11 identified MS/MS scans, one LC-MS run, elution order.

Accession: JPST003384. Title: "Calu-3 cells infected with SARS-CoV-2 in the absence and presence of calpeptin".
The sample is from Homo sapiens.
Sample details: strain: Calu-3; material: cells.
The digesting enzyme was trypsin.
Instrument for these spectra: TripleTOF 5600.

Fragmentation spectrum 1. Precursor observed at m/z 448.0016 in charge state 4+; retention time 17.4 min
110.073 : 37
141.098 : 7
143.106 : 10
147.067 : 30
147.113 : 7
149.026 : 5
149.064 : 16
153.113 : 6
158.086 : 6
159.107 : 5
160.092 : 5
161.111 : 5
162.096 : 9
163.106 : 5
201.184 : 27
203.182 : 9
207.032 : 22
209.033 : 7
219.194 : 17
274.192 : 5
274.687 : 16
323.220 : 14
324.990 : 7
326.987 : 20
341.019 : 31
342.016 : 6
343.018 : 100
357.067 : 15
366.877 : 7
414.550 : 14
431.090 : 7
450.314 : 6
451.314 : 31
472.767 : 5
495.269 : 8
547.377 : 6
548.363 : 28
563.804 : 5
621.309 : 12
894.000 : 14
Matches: {"(+304.21)-RRGEEGHDPK(+304.21)": 0.90}
Bonds covered: 4 of 9
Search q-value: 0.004
Protein match: Heterogeneous nuclear ribonucleoprotein A3 (HNRNPA3, P51991)
Annotation: 110.07 (Imm-H), 451.31 (y1), 548.36 (y2), 274.69 (y2^2), 414.55 (b8^3), 621.31 (b8^2), 495.27 (b6^2), 563.80 (b7^2)

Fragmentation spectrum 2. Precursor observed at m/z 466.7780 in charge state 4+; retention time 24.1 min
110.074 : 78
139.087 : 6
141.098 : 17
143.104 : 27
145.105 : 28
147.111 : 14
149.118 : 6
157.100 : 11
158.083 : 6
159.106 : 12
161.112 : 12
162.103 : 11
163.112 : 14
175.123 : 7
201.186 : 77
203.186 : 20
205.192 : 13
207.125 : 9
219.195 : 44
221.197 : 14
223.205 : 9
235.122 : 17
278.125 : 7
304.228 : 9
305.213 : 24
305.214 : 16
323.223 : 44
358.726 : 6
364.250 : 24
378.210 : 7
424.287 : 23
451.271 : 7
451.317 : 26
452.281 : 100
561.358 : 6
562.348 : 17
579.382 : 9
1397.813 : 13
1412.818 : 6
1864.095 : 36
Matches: {"(+304.21)-FALSLSPGAHQK(+304.21)": 0.90}
Bonds covered: 4 of 11
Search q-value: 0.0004
Protein match: Myeloid differentiation primary response protein MyD88 (MYD88, Q99836)
Annotation: 452.28 (b1), 110.07 (Imm-H), 1864.10 (precursor), 451.32 (y1), 305.21 (whole tag), 424.29 (a1), 562.35 (y2-NH3), 579.38 (y2), 1412.82 (y11), 358.73 (y3^2)

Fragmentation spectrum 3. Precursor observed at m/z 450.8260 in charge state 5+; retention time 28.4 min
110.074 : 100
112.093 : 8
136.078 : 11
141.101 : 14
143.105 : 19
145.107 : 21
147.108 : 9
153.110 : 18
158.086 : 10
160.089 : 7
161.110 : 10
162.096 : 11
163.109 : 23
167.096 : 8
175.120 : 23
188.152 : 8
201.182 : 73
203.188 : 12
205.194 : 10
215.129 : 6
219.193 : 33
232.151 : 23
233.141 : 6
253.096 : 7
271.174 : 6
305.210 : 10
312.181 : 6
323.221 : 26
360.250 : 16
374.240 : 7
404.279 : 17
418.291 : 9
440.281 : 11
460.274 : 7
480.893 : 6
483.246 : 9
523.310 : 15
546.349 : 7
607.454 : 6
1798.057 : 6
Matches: {"(+304.21)-VHLENM(+15.99)GSHDIVDGNHR": 0.90}
Bonds covered: 6 of 16
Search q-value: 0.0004
Annotation: 110.07 (Imm-H), 175.12 (y1), 404.28 (b1), 483.25 (y4), 271.17 (b2^2), 312.18 (y2), 480.89 (b10^3)

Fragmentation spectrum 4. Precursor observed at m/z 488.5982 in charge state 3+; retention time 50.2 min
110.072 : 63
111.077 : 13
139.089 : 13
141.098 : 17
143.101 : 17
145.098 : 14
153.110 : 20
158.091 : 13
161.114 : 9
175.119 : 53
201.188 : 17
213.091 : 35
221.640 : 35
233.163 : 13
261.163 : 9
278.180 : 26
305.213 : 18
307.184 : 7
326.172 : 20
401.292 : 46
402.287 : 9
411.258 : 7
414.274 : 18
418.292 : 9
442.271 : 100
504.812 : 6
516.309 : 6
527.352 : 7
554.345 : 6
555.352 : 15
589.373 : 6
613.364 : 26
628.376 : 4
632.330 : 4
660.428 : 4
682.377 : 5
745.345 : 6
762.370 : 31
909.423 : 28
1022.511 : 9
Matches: {"(+304.21)-HLFC(+45.99)PDLLR": 0.99}
Bonds covered: 7 of 8
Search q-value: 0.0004
Protein match: Peroxisomal 2,4-dienoyl-CoA reductase [(3E)-enoyl-CoA-producing] (DECR2, Q9NUI1)
Annotation: 442.27 (b1), 110.07 (Imm-H), 175.12 (y1), 401.29 (y3), 221.64 (b1^2), 762.37 (y6), 909.42 (y7), 613.36 (y5), 278.18 (b2^2), 326.17 (int. PDL), 305.21 (whole tag), 414.27 (a1), 555.35 (b2), 111.08 (Imm-H isotope), 158.09 (y1-NH3), 1022.51 (y8), 307.18 (y5^2), 527.35 (a2), 745.35 (y6-NH3), 516.31 (y4)

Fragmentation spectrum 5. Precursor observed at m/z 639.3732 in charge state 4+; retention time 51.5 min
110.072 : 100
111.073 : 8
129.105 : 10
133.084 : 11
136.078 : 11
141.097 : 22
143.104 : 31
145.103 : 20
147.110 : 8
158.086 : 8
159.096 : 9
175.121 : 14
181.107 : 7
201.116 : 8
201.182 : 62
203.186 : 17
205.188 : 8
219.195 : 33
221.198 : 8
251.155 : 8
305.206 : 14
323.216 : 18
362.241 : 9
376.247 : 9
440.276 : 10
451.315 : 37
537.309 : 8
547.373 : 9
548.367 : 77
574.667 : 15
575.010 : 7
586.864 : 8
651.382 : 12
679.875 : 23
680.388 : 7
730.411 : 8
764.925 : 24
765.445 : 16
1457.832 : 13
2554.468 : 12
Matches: {"(+304.21)-ALERLEGVEGVAHIIDPK(+304.21)": 0.90}
Bonds covered: 8 of 17
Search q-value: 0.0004
Protein match: Cytoplasmic dynein 1 heavy chain 1 (DYNC1H1, Q14204)
Annotation: 110.07 (Imm-H), 548.37 (y2), 451.32 (y1), 764.93 (b12^2), 679.88 (b10^2), 1457.83 (b11), 651.38 (b9^2), 2554.47 (precursor), 376.25 (b1), 537.31 (b7^2)

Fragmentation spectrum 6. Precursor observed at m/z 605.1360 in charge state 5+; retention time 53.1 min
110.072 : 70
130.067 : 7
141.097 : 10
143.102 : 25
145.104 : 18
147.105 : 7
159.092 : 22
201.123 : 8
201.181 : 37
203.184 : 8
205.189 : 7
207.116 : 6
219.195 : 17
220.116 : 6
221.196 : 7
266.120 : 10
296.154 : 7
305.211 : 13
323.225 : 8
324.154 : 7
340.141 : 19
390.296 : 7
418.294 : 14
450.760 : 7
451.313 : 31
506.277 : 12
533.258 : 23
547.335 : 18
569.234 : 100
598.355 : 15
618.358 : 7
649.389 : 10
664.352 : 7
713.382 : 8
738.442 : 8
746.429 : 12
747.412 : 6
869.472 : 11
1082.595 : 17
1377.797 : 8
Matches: {"(+304.21)-LEAQHQALVTLWHQLHVDM(+15.99)K(+304.21)": 0.90}
Bonds covered: 9 of 19
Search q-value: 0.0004
Protein match: Plectin (PLEC, Q15149)
Annotation: 110.07 (Imm-H), 451.31 (y1), 159.09 (Imm-W), 547.34 (b2), 1082.60 (b7), 598.36 (y2), 418.29 (b1), 305.21 (whole tag), 506.28 (b6^2), 746.43 (b4), 713.38 (y3), 664.35 (y8^2), 390.30 (a1)

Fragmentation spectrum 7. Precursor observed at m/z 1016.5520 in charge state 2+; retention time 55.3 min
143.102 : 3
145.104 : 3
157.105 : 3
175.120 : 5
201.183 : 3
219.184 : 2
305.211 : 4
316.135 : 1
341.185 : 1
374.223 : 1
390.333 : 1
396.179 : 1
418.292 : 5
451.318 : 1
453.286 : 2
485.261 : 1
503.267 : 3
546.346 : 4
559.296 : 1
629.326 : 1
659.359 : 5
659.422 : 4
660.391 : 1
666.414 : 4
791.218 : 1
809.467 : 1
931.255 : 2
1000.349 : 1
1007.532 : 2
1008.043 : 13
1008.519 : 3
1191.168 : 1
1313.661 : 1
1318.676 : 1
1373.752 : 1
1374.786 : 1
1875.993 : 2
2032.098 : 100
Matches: {"(+304.21)-IQLVEEELDRAQER": 0.90}
Bonds covered: 5 of 13
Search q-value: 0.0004
Annotation: 2032.10 (precursor), 1008.04 (precursor-NH3^2), 175.12 (y1), 418.29 (b1), 659.36 (y5), 546.35 (b2), 305.21 (whole tag), 503.27 (y4), 1007.53 (precursor-H2O^2), 1373.75 (b9)

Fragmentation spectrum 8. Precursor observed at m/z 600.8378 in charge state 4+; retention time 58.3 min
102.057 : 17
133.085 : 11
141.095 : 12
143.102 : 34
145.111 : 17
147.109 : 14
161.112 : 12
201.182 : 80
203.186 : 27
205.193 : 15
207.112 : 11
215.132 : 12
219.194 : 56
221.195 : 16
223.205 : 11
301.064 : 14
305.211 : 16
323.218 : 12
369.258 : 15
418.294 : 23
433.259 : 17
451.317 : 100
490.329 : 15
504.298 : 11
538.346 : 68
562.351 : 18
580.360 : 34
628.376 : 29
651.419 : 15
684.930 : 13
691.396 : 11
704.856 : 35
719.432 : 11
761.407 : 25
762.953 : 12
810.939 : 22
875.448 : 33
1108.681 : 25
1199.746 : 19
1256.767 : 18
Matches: {"(+304.21)-QAFEELRDDLVELSK(+304.21)": 0.90}
Bonds covered: 6 of 14
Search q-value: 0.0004
Protein match: Pumilio homolog 3 (PUM3, Q15397)
Annotation: 451.32 (y1), 538.35 (y2), 704.86 (b9^2), 875.45 (b12^2), 761.41 (b10^2), 810.94 (b11^2), 102.06 (Imm-E), 305.21 (whole tag)

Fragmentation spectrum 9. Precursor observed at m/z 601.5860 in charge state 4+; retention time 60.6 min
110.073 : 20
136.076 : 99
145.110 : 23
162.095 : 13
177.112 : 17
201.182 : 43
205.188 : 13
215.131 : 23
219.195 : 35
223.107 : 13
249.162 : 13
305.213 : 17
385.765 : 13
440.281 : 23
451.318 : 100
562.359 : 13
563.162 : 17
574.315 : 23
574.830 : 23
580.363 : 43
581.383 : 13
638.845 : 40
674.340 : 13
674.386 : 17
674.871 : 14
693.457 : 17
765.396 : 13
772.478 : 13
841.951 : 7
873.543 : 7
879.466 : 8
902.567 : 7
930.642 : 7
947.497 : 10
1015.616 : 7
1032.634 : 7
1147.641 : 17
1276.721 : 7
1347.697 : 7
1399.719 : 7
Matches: {"(+304.21)-RLPVMMDEALSYLEK(+304.21)": 0.99}
Bonds covered: 7 of 14
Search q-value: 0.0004
Protein match: Dolichyl-phosphate beta-glucosyltransferase (ALG5, Q9Y673)
Annotation: 451.32 (y1), 136.08 (Imm-Y), 580.36 (y2), 638.85 (b8^2), 574.32 (b7^2), 1147.64 (b7), 305.21 (whole tag), 693.46 (y3), 562.36 (y2-H2O), 385.77 (b4^2), 765.40 (b11-H2O^2), 1347.70 (b9)

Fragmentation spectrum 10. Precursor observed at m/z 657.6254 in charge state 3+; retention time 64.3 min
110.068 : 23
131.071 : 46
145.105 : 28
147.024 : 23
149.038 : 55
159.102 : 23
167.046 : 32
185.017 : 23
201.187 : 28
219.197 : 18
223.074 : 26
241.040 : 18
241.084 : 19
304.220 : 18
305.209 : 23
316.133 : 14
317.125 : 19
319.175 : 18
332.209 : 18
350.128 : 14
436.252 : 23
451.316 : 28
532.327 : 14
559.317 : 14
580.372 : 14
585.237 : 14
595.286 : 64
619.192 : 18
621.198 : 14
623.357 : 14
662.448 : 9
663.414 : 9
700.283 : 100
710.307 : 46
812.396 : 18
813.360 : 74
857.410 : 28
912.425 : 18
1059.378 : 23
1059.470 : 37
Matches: {"(+304.21)-MC(+45.99)DLVSDFDGFSER": 0.90}
Bonds covered: 6 of 13
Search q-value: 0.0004
Protein match: Adenylosuccinate synthetase isozyme 2 (ADSS2, P30520)
Annotation: 700.28 (b3), 813.36 (b4), 595.29 (y5), 710.31 (y6), 436.25 (b1), 912.43 (b5)

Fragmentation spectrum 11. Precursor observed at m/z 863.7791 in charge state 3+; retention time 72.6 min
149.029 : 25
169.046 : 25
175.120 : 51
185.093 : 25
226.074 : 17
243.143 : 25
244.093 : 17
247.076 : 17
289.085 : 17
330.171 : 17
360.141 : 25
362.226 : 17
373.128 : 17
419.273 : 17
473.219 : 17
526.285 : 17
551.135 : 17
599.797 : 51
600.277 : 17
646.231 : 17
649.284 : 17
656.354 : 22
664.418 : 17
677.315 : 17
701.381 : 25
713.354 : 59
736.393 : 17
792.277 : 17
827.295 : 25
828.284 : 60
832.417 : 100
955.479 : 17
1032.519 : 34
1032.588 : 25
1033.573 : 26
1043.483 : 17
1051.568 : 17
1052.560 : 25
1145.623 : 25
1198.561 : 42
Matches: {"(+304.21)-GMYGIENEVFLSLPC(+45.99)ILNAR": 0.90}
Bonds covered: 8 of 19
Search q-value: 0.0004
Protein match: L-lactate dehydrogenase B chain (LDHB, P07195)
Annotation: 832.42 (y7), 713.35 (b4), 175.12 (y1), 1198.56 (b8), 1032.52 (y9), 360.14 (int. LPC(+45.99)), 1145.62 (y10), 362.23 (b1), 473.22 (int. LPC(+45.99)I), 955.48 (b6)